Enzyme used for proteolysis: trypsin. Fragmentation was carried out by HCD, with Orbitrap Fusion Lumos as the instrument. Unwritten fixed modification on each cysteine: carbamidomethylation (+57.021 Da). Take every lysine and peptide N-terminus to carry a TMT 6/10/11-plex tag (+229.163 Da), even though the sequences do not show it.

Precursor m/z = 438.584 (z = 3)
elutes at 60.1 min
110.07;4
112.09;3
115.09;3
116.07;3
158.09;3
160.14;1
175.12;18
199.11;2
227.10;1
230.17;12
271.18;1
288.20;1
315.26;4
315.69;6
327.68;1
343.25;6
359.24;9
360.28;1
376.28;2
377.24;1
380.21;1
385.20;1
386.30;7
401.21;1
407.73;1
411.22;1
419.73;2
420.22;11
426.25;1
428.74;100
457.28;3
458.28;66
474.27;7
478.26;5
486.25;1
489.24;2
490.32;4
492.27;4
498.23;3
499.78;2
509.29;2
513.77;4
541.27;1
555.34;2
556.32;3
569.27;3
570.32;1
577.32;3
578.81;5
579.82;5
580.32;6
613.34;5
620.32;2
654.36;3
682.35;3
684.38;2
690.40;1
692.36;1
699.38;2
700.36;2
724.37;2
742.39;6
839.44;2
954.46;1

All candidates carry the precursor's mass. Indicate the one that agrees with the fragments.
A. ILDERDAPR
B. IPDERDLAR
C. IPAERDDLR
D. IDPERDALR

The answer is D, IDPERDALR.

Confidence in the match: firm
Fragment assignments: 112.09 [Imm-R-NH3], 158.09 [y1-NH3], 175.12 [y1], 199.11 [PE-CO internal], 227.10 [PE internal], 230.17 [cleaved tag], 271.18 [y2-NH3], 288.20 [y2], 315.26 [a1], 315.69 [y5++], 343.25 [b1], 359.24 [y3], 380.21 [y6++], 419.73 [y7-H2O++], 420.22 [y7-NH3++], 428.74 [y7++], 458.28 [b2], 474.27 [y4], 478.26 [b6++], 486.25 [y8++], 498.23 [DPER internal], 513.77 [b7++], 555.34 [b3], 569.27 [PERDA internal], 570.32 [b8++], 613.34 [y5-NH3], 682.35 [PERDAL internal], 684.38 [b4], 742.39 [y6-NH3], 839.44 [y7-NH3], 954.46 [y8-NH3]